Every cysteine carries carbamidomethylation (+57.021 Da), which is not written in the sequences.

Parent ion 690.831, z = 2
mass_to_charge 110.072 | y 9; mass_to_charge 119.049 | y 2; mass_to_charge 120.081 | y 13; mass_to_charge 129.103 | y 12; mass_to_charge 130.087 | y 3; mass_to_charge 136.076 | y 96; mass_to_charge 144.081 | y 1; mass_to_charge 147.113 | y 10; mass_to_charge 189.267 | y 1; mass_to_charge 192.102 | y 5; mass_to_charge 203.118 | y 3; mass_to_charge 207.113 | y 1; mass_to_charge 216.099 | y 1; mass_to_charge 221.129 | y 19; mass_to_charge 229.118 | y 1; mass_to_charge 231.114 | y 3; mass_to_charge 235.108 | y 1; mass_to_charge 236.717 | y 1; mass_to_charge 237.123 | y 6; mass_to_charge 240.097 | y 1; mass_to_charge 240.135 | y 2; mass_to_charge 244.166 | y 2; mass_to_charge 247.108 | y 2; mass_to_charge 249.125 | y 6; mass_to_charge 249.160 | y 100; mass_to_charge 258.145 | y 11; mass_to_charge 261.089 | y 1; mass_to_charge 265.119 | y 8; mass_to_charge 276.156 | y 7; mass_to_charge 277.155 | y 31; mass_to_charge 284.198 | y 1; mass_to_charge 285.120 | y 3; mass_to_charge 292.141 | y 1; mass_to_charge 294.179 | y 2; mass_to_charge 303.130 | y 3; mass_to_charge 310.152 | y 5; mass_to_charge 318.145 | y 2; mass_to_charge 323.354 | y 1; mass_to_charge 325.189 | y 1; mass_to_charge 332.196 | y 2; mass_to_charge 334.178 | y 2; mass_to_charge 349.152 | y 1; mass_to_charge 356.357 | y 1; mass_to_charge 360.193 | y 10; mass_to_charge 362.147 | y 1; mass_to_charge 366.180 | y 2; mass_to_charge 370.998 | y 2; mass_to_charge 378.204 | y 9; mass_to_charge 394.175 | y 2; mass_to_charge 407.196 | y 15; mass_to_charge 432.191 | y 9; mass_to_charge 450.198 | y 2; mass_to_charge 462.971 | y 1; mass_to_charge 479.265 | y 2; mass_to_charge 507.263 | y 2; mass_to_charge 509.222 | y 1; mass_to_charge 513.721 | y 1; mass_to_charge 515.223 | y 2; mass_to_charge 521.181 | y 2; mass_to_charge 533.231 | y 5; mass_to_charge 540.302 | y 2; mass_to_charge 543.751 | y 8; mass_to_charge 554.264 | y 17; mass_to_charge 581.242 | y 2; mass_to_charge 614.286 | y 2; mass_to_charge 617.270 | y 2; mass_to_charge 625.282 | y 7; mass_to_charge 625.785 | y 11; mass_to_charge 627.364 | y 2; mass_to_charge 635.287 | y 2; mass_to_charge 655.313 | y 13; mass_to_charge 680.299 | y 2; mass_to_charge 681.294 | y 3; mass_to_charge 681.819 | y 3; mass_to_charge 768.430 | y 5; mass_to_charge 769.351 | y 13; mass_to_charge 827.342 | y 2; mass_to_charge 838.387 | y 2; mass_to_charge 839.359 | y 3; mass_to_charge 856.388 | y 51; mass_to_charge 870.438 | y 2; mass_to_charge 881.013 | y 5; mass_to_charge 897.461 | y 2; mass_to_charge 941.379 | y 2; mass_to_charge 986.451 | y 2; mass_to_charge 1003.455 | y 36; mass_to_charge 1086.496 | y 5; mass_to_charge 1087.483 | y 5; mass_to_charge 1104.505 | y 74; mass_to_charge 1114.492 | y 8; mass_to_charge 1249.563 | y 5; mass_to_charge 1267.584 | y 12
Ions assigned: 147.113 [y1], 276.156 [y2], 407.196 [y3], 554.264 [y4], 655.313 [y5], 769.351 [y6], 856.388 [y7], 1003.455 [y8], 1104.505 [y9], 277.155 [b2], 378.204 [b3], 129.103 [y1-H2O], 130.087 [y1-NH3], 258.145 [y2-H2O], 838.387 [y7-H2O], 839.359 [y7-NH3], 1086.496 [y9-H2O], 543.751 [y9-H2O++], 1249.563 [y10-H2O], 625.282 [y10-H2O++], 360.193 [b3-H2O], 507.263 [b4-H2O], 1087.483 [b9-H2O], 249.160 [a2], 681.819 [p-H2O++], 207.113 [internal FS-CO], 216.099 [internal NT], 221.129 [internal TF-CO], 231.114 [internal TF-H2O], 235.108 [internal FS], 237.123 [internal YT-CO], 247.108 [internal YT-H2O], 249.125 [internal TF], 261.089 [internal ME], 265.119 [internal YT], 285.120 [internal SNT-H2O], 303.130 [internal SNT], 349.152 [internal FSN], 450.198 [internal TFSN], 120.081 [imm(F)], 136.076 [imm(Y)]
Suggested sequence: IYTFSNTFMEK (prob. 99%)
Modifications: none
Chemical formula: C64H93N13O19S
Monoisotopic mass: 1379.6431 Da
Bonds covered: 9 of 10
Source protein: E3 ubiquitin-protein ligase TRIM69 (TRIM69, Q86WT6)
Position in protein: 465-475
Species: Homo sapiens
Precursor neutral mass: 1379.647 Da

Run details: In terms of species, the sample is from Homo sapiens. Fragmented by HCD.